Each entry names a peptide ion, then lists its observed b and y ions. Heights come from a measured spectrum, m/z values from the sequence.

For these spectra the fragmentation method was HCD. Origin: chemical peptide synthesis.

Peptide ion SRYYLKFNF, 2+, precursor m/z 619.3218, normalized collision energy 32
166.086 22 y1
244.140 9 b2
280.129 30 y2
407.204 6 b3
427.198 8 y3
479.761 36 b7 2+
536.782 26 b8 2+
555.293 8 y4
570.267 23 b4
668.377 4 y5
683.351 100 b5
811.446 98 b6
958.515 29 b7

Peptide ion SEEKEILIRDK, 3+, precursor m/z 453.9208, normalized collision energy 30
147.113 12 y1
217.082 56 b2
262.140 4 y2
266.166 11 y4 2+
302.135 3 b5 2+
322.708 22 y5 2+
346.124 6 b3
358.677 2 b6 2+
379.250 10 y6 2+
415.219 3 b7 2+
418.241 31 y3
443.771 11 y7 2+
474.219 10 b4
507.819 34 y8 2+
531.325 100 y4
572.340 77 y9 2+
603.262 39 b5
607.325 26 b10 2+
636.862 20 y10 2+
644.409 68 y5
716.346 39 b6
757.493 24 y6
829.430 7 b7
886.536 29 y7

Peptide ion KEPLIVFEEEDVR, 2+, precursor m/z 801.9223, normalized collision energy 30
175.119 9 y1
258.145 20 b2
274.187 74 y2
355.198 4 b3
468.282 9 b4
518.257 7 y4
581.366 14 b5
647.299 15 y5
673.354 51 y11 2+
680.434 9 b6
737.875 2 y12 2+
776.342 18 y6
827.503 2 b7
923.411 77 y7
1022.479 100 y8
1135.563 56 y9
1248.647 13 y10
1329.657 16 b11
1345.700 86 y11
1474.742 9 y12

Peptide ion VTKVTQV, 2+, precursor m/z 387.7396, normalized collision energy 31
118.086 74 y1
201.123 54 b2
246.145 12 y2
329.218 100 b3
347.193 24 y3
428.287 34 b4
574.356 54 y5
657.393 18 b6
675.404 73 y6

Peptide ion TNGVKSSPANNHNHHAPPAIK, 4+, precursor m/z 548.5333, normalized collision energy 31
147.113 40 y1
216.098 24 b2
260.197 12 y2
263.173 16 y5 2+
273.119 16 b3
367.221 28 y7 2+
372.188 7 b4
386.203 4 b8 2+
428.287 18 y4
435.751 5 y8 2+
474.245 5 y13 3+
492.772 7 y9 2+
506.596 29 y14 3+
525.340 100 y5
532.586 25 b15 3+
535.765 8 b11 2+
556.265 43 b16 3+
561.302 17 y10 2+
564.617 8 y16 3+
588.616 8 b17 3+
596.377 37 y6
604.294 9 b12 2+
607.315 27 y17 3+
618.323 15 y11 2+
644.646 33 b19 3+
659.345 52 y19 3+
661.316 15 b13 2+
674.347 26 b7
675.345 41 y12 2+
682.340 11 b20 3+
697.359 27 y20 3+
710.863 22 y13 2+
729.845 47 b14 2+
733.436 7 y7
759.390 26 y14 2+
798.375 9 b15 2+
802.906 10 y15 2+
833.893 36 b16 2+
846.422 25 y16 2+
910.469 10 y17 2+
966.465 5 b19 2+